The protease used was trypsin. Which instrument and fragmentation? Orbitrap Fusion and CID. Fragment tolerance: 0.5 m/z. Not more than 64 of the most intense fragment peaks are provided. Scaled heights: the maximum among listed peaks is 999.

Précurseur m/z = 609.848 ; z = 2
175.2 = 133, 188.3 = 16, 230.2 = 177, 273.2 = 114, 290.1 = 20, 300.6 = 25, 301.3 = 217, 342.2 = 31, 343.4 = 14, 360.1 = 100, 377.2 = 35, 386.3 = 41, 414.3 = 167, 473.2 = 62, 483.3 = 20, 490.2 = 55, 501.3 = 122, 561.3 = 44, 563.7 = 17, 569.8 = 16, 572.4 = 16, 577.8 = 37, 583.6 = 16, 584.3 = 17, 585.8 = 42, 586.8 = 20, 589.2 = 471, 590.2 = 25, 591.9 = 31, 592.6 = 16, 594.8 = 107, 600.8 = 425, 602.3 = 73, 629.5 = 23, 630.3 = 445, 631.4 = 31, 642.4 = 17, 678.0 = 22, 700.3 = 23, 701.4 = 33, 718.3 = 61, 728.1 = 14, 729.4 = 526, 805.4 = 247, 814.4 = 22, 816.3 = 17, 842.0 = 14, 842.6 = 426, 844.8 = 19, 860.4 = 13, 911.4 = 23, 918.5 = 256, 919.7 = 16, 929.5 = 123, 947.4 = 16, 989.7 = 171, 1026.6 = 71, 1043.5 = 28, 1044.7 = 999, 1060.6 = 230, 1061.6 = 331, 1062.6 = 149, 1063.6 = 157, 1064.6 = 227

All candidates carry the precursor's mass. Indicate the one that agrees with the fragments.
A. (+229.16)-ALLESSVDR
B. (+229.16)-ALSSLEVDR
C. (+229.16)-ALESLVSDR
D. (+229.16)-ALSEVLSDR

The answer is D, (+229.16)-ALSEVLSDR. Matched b and y ion counts: 9 for A, 13 for B, 12 for C and 17 for D.

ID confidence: confident
Peak assignments:
y1 175.2
a1 273.2
y2 290.1
b1 301.3
y3-NH3 or y6++ 360.1
y3 377.2
a2 386.3
b2 414.3
b3-H2O 483.3
y4 490.2
b3 501.3
y5 589.2
y5 13C 590.2
parent-H2O++ 600.8
a4 602.3
b4 630.3
b4 13C 631.4
y6-H2O 700.3
y6 718.3
b5 729.4
y7 805.4
a6 814.4
b6 842.6
y8 918.5
b7 929.5
b8-H2O 1026.6
b8 1044.7